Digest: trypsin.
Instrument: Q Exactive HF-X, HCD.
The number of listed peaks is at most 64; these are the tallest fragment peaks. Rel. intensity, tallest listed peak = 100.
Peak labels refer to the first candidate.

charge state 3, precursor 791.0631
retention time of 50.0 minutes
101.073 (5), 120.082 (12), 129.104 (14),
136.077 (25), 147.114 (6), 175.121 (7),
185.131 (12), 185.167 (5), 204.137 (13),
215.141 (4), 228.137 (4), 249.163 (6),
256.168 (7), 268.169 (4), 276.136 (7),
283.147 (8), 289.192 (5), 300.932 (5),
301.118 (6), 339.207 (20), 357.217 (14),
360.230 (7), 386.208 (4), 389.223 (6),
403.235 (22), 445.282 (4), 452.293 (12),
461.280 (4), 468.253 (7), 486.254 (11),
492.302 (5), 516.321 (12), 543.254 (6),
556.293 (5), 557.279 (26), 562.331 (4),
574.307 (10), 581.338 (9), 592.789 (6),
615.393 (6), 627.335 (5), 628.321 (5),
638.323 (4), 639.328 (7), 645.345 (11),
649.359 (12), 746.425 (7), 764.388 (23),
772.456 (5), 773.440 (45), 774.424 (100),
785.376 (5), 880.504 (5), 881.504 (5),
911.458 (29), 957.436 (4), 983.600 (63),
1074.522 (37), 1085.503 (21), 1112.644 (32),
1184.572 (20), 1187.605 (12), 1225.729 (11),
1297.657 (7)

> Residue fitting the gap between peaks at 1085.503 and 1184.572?
The spacing of 99.069 matches valine (V), whose residue mass is 99.068.

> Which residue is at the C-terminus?
Lysine, symbol K.

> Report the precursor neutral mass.
Neutral mass: 2370.167 Da; formula: (m/z − 1.00728) × 3.

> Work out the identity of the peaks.
147.114: y1 +K
204.137: y2 +G
360.230: y4 +GV
461.280: y5 +T
562.331: y6 +T
649.359: y7 +S
764.388: y8 +D
911.458: y9 +F
1074.522: y10 +Y
1187.605: y11 +I
638.323: b6
957.436: b9 +FN(deam)G
1085.503: b10 +Q
543.254: b10++
1184.572: b11 +V
592.789: b11++
1297.657: b12 +I
129.104: y1-H2O
301.118: int. N(deam)GQ
101.073: immonium Q
120.082: immonium F
136.077: immonium Y

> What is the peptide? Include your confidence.
KSYTGTFN(deam)GQVIYFDSTTGVGK (fairly confident, 95%)

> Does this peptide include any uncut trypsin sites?
Missed after K1; count 1.

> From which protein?
dextransucrase (KIJ07_01180, A0ABS7V231, Leuconostoc gelidum), residues 255 to 276.

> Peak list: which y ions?
y1, y2, y4, y5, y6, y7, y8, y9, y10 and y11.

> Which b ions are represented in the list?
b6, b9, b10, b11 and b12.